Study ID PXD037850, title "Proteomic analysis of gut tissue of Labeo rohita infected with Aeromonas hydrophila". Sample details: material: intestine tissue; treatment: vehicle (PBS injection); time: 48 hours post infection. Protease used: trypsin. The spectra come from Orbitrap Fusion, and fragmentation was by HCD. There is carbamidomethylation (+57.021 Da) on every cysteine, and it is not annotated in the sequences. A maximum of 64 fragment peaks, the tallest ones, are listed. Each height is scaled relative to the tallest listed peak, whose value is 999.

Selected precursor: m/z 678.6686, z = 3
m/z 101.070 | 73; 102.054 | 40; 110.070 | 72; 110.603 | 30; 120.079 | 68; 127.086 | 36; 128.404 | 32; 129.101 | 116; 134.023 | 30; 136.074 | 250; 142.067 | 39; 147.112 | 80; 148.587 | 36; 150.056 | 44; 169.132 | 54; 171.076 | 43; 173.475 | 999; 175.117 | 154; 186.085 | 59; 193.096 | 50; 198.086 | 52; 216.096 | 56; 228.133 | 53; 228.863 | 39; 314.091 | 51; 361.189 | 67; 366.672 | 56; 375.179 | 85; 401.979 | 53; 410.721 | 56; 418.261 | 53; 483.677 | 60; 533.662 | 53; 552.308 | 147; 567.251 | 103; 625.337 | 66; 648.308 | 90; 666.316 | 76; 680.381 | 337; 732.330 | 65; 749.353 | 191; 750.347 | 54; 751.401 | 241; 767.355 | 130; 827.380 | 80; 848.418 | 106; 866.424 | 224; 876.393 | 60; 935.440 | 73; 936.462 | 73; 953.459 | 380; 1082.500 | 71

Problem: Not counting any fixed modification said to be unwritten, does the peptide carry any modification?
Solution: No, there is none to report.

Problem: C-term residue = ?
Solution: Arginine, i.e. R.

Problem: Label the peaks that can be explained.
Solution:
  175.12 y1+
  552.31 y4+
  680.38 y5+
  751.40 y6+
  567.25 b5+
  666.32 b6+
  767.36 b7+
  866.42 b8+
  953.46 b9+
  648.31 b6-H2O+
  749.35 b7-H2O+
  750.35 b7-NH3+
  375.18 b7-H2O++
  848.42 b8-H2O+
  935.44 b9-H2O+
  102.05 a1+
  198.09 int SQ-H2O
  216.10 int SQ
  228.13 int QV
  101.07 Q immonium
  110.07 H immonium
  136.07 Y immonium

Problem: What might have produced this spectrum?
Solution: ETAHQVTVSQSDAQTYLR
Chance of being right: 0.99

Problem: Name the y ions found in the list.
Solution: y1, y4, y5 and y6.

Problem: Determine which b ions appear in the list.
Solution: b5, b6, b7, b8 and b9.

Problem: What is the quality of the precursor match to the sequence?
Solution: With a calculated m/z of 678.6677, the error comes to +1.3 ppm.

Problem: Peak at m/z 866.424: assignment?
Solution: m/z 866.424 is b8+: the first 8 residues (ETAHQVTV), charge 1+.